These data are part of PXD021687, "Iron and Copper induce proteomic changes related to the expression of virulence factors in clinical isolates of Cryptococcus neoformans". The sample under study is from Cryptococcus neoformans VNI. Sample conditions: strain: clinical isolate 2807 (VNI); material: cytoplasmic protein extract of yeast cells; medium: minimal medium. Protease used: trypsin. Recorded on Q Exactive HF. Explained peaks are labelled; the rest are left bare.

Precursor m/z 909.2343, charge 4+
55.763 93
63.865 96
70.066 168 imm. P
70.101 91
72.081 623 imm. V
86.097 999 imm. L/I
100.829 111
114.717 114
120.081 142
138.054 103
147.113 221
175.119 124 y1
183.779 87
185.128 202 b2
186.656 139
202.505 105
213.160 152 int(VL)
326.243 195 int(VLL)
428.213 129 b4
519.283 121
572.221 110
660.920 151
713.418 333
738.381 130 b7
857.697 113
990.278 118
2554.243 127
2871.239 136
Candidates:
1. LAENPNVSVLLVEAGVNNPSEITDITTPAKAMGLR, 60%
2. something else, 40%